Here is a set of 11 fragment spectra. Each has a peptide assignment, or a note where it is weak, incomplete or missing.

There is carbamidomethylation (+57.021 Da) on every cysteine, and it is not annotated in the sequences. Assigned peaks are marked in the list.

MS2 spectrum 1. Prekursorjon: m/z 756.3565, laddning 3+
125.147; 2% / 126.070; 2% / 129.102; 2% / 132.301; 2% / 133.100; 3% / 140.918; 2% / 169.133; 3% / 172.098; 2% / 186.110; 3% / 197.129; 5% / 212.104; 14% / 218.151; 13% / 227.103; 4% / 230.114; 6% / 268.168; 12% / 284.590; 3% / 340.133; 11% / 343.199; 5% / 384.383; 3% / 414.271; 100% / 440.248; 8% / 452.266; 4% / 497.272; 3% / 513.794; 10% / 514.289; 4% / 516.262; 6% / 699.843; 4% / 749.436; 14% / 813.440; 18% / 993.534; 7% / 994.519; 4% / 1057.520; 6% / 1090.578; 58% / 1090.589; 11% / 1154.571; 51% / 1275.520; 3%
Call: no peptide assigned

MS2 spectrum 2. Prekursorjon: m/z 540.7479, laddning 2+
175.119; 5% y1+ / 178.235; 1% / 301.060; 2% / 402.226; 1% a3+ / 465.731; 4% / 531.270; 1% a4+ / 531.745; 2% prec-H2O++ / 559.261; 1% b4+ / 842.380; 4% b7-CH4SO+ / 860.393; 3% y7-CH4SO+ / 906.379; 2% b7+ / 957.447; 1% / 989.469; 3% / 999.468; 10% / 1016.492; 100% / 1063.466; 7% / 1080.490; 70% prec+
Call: RSWEM[Oxidation]AER (60%)

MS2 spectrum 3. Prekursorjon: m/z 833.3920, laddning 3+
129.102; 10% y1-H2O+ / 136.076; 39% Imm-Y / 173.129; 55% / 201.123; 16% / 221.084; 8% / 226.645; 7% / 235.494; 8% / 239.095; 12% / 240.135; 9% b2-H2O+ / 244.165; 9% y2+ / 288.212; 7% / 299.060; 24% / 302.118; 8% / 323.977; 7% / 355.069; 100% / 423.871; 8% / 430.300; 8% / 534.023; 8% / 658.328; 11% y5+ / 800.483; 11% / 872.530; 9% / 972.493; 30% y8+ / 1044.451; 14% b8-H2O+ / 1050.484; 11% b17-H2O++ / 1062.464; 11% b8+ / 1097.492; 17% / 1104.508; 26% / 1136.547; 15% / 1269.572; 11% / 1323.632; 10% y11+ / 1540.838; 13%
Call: EKWDCETILSTYSNLYNHPK (90%)

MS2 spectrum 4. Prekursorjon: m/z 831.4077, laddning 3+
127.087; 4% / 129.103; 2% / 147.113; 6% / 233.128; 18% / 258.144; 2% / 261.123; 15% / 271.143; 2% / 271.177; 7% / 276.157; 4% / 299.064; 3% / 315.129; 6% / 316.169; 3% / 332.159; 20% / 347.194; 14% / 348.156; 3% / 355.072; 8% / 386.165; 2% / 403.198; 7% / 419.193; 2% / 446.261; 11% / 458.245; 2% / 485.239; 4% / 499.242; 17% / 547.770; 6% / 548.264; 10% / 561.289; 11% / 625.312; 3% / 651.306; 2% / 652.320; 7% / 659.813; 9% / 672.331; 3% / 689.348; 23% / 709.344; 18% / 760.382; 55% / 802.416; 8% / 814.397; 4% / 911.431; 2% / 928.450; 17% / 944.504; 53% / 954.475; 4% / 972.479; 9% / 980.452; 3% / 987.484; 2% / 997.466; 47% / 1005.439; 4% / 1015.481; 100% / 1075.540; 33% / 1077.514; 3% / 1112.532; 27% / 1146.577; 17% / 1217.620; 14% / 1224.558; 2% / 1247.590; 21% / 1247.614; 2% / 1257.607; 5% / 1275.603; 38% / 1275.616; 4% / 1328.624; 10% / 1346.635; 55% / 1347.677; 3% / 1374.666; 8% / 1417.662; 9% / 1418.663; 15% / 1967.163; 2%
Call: no confident match

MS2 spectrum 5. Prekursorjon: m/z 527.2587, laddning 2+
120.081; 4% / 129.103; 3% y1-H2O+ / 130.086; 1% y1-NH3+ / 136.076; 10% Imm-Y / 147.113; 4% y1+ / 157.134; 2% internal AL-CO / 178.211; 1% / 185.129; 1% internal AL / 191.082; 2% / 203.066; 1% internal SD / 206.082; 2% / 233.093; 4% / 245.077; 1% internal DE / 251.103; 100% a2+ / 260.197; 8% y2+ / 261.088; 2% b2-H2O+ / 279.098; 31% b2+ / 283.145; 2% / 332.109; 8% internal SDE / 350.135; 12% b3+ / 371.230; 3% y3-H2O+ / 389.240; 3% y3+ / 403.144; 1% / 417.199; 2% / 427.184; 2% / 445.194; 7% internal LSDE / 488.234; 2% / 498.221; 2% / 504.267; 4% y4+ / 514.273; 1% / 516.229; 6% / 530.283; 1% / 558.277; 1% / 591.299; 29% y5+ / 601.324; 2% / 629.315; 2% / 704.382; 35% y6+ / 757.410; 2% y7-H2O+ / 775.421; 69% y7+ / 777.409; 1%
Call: DYALSDEIK (98%)

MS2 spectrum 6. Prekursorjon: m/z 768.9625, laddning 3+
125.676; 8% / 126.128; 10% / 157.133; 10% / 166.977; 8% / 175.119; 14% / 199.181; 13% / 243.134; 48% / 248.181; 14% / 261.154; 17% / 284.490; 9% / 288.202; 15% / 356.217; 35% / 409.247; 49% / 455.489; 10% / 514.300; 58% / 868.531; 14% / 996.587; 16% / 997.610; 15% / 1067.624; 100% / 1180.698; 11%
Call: no peptide assigned

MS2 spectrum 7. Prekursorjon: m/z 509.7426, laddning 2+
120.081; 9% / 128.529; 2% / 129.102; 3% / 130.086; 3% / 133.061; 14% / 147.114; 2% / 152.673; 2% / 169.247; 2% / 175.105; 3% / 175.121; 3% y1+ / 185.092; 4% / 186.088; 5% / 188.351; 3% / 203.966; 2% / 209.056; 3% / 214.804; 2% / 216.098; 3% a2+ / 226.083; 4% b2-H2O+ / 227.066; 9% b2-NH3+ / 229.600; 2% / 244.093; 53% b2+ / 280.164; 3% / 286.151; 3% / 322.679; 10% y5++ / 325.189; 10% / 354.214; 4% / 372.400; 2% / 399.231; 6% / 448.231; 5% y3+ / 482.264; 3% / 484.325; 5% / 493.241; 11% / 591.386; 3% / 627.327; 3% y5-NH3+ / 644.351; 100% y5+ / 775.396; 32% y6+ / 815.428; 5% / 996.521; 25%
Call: DQMPVSWR (70%)

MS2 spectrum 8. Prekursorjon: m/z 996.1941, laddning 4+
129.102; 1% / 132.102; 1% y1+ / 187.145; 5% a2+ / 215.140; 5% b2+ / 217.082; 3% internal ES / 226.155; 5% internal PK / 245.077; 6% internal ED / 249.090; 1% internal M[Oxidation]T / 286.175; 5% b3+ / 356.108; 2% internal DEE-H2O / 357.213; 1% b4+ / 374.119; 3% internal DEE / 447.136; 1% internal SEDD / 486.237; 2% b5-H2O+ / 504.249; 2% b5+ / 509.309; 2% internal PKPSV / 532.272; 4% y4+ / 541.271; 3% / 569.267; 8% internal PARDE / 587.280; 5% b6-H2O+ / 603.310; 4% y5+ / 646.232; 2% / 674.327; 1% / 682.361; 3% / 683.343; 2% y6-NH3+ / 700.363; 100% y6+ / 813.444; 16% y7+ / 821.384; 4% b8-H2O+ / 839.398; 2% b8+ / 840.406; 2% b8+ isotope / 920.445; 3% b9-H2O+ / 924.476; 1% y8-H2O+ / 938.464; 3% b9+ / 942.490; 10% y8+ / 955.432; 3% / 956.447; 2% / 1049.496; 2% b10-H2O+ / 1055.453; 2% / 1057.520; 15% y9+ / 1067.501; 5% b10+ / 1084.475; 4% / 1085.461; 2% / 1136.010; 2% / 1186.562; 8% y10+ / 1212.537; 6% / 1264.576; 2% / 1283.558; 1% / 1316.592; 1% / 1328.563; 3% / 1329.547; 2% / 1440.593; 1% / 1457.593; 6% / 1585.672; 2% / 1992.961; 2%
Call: TLAAM[Oxidation]TSFVESDGEGAEPKPSVSEDDEEDELPARDEL (90%)

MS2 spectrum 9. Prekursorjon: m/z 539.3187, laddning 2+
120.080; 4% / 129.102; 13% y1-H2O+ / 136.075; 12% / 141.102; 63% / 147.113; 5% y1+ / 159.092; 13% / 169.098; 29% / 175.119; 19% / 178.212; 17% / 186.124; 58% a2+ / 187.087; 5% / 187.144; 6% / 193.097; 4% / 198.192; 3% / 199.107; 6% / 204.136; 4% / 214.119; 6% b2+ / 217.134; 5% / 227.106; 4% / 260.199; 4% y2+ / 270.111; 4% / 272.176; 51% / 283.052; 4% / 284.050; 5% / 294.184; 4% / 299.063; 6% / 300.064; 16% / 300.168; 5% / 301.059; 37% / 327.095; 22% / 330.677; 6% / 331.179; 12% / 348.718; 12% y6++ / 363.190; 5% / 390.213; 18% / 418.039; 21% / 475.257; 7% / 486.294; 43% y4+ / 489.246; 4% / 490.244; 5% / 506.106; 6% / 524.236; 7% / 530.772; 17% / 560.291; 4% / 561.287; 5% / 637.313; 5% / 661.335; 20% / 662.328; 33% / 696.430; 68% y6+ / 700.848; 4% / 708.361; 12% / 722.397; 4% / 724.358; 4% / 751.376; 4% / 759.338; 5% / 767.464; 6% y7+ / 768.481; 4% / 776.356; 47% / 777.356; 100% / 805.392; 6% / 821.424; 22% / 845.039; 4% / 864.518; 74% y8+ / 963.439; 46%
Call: NVPAPIPEIK (90%)

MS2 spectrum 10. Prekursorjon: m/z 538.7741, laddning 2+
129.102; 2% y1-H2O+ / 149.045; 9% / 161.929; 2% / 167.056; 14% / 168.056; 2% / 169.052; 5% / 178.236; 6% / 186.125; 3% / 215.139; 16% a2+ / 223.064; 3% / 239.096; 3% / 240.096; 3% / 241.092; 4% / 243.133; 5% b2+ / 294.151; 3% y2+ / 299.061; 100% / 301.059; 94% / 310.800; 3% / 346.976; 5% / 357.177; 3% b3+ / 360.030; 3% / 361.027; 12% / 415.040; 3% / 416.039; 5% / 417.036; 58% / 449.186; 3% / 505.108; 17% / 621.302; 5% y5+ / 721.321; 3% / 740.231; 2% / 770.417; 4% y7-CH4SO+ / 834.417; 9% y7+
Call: LENVNNVM[Oxidation]K (65%)

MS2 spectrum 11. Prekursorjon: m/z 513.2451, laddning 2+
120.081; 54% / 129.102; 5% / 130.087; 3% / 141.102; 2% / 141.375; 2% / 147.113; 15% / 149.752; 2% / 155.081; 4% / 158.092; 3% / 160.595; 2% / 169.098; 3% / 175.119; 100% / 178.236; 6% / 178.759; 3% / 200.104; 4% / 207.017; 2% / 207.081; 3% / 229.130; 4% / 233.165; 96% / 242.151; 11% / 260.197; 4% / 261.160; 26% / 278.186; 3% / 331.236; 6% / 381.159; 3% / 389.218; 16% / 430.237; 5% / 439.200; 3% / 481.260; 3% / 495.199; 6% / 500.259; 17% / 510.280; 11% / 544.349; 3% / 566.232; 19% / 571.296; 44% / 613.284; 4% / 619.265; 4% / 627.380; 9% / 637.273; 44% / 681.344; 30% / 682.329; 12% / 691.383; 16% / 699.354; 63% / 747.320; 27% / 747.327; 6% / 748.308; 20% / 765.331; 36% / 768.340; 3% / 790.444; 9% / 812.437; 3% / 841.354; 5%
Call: unidentified

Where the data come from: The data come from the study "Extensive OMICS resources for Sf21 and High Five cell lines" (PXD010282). Species listed for the study: Spodoptera frugiperda and Trichoplusia ni. Proteins were digested with trypsin. The software merged each recognised isotope cluster into one peak at charge 1.